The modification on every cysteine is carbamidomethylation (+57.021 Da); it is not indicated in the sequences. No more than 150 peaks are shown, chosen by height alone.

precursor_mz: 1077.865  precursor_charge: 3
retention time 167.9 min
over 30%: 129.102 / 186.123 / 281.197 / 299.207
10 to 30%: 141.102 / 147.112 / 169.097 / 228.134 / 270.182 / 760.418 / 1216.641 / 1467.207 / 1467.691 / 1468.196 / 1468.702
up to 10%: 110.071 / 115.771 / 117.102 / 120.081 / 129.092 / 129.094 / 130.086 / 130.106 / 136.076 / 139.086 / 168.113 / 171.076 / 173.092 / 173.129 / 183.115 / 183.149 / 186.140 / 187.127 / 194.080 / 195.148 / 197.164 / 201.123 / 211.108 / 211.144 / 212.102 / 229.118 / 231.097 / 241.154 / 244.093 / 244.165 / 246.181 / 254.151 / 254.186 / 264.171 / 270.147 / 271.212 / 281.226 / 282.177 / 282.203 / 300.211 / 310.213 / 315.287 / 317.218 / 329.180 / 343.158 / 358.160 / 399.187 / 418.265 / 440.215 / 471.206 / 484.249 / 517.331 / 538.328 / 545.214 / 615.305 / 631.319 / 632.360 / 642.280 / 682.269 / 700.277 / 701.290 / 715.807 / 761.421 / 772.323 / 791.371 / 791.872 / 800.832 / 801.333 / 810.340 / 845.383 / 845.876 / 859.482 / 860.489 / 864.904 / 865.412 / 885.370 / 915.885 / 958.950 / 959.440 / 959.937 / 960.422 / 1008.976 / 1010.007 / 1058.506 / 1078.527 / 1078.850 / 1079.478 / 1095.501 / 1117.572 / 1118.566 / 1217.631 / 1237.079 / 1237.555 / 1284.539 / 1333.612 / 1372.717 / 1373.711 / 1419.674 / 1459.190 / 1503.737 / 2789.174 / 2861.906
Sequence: GKIPATEEGDIFGHEFMGVVEEVGADVTAVK, probability 99%
Monoisotopic mass: 3230.5805 Da
Matched intensity: 65%
Backbone bonds with an ion: 16 of 30
Neutral mass: 3230.573 Da
Order taken from the database: G1-K2, P4-E15, G24-A25
Assigned peaks:
- 110.07: immonium H
- 120.08: immonium F
- 129.10: y1-H2O
- 130.09: y1-NH3
- 130.11: y1-H2O M+1
- 141.10: b3-H2O++
- 147.11: y1
- 168.11: b2-H2O
- 169.10: b2-NH3
- 173.09: int. AT
- 183.15: int. IP-CO
- 186.12: b2
- 187.13: b2 M+1
- 201.12: y4-NH3++
- 211.14: int. IP
- 228.13: int. VGA
- 229.12: int. DI
- 231.10: int. TE
- 244.09: int. GAD
- 246.18: y2
- 270.15: int. PAT
- 271.21: a3
- 281.20: b3-H2O
- 282.18: b3-NH3
- 282.20: b3-H2O M+1
- 299.21: b3
- 300.21: b3 M+1
- 317.22: y3
- 343.16: int. VGAD
- 358.16: int. VEE
- 399.19: int. PATE
- 418.27: y4
- 517.33: y5
- 545.21: int. HEFM
- 632.36: y6
- 760.42: y8
- 761.42: y8 M+1
- 791.37: b15++
- 791.87: b15++ M+1
- 859.48: y9
- 860.49: y9 M+1
- 864.90: b16++
- 865.41: b16++ M+1
- 958.95: b18++
- 1117.57: y11
- 1118.57: y11 M+1
- 1216.64: y12
- 1372.72: y14
- 1467.21: y28++

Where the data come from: Proteolytic enzyme: trypsin. Measured on Q Exactive (HCD).